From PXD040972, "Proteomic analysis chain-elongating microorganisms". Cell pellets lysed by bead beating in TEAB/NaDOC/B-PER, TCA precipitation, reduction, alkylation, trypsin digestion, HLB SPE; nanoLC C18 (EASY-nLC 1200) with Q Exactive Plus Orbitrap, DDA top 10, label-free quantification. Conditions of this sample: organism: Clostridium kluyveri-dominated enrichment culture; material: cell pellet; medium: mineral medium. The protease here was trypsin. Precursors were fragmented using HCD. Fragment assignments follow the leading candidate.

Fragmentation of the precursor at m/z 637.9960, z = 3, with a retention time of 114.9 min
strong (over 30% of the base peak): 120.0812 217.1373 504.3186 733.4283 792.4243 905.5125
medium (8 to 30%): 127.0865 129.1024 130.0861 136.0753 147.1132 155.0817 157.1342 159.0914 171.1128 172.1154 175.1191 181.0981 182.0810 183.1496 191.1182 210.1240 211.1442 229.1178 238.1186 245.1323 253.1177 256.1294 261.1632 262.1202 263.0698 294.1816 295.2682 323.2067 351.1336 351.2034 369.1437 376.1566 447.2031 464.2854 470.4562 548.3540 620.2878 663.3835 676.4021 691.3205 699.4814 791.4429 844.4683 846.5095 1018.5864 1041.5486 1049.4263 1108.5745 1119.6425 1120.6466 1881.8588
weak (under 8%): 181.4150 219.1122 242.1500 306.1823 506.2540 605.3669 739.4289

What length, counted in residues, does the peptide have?
Length: 17 residues.

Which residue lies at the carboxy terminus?
Lysine (K).

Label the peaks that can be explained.
147.1132 y1 +K
294.1816 y2 +F
504.3186 y4 +PL
605.3669 y5 +T
676.4021 y6 +A
733.4283 y7 +G
846.5095 y8 +I
1108.5745 y10 +DM(ox)
245.1323 b2 +MI
620.2878 b5 +FNN
691.3205 b6 +A
129.1024 y1-H2O
130.0861 y1-NH3
217.1373 a2
242.1500 internal-IGA
376.1566 internal-IDM(ox)
447.2031 internal-FNNA
120.0812 imm. F

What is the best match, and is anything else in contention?
MIFNNAIDM(ox)IGATPLFK
Conf.: confident, 99%

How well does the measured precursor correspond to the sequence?
Theoretical m/z = 637.9951, thus error = +1.4 ppm.

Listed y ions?
y1, y2, y4, y5, y6, y7, y8 and y10.

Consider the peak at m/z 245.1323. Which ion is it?
That peak, m/z 245.1323, is b2: the first 2 residues (MI), charge 1+.

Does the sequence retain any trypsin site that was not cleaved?
No site was missed.